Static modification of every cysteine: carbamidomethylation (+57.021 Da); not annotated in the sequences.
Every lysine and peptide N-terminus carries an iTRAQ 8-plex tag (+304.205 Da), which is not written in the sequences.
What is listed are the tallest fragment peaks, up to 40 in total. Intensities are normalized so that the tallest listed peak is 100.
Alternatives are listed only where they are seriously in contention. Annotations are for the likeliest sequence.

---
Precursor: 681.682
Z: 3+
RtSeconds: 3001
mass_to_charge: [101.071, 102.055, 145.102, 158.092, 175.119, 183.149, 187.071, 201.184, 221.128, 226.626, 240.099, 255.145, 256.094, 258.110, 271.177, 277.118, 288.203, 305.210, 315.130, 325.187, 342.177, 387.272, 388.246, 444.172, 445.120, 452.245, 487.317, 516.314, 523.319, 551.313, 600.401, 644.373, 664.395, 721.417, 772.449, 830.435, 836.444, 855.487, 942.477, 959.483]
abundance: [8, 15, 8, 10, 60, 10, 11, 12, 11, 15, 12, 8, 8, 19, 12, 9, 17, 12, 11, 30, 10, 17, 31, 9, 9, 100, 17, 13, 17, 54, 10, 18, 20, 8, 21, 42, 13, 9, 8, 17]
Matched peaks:
452.25: b1
175.12: y1
551.31: b2
830.44: y7
772.45: b5-CH4SO
664.40: b3
258.11: int. EQ
644.37: y5
523.32: a2
959.48: y8
487.32: b2-CH4SO
288.20: y2
387.27: y3
102.06: immonium E
516.31: y4
836.44: b5
305.21: cleaved tag
271.18: y2-NH3
240.10: int. EQ-H2O
187.07: int. EG
315.13: int. GEQ
158.09: y1-NH3
600.40: b3-CH4SO
277.12: int. FE
444.17: int. EGEQ
101.07: immonium Q
721.42: b4
Suggested sequence: M[Oxidation]VLGDTFEGEQEVIR
Confidence in the match: 99%
Modifications: oxidation on M1
Calculated monoisotopic mass: 2042.0297 Da
Backbone bonds with an ion: 12 of 14
Neutral mass: 2042.024 Da

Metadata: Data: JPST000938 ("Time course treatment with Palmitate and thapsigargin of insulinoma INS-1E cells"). The specimen is from Rattus rattus. The sample: material: INS-1E insulinoma cells; strain: INS-1E. Proteins were proteolysed with trypsin. These are HCD spectra acquired on LTQ Orbitrap Velos.